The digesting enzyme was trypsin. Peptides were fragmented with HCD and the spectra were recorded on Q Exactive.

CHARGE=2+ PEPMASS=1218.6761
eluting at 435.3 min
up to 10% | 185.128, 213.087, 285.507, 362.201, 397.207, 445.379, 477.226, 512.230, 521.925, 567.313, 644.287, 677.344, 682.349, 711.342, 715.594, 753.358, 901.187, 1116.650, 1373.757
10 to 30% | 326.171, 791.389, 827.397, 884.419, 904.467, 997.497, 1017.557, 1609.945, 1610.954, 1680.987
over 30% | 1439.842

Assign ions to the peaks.
362.201 y3 +QSK, 477.226 y4 +D, 677.344 y6 +SI, 791.389 y7 +N, 904.467 y8 +L, 1017.557 y9 +L, 1439.842 y13, 1609.945 y15 +GL, 1680.987 y16 +A, 185.128 b2 +AI, 827.397 b8, 884.419 b9 +G, 997.497 b10 +L, 213.087 int(DP), 326.171 int(PDL), 397.207 int(PDLA), 567.313 int(PDLAGL), 1610.954 y15 13C

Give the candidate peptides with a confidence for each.
#1 AIMDPDLAGLPLLVLLNSIDQSK (prob. 0.99)

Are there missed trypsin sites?
No missed cleavages.

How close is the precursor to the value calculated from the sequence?
The calculated m/z is 1218.6746, so the error is +1.3 ppm.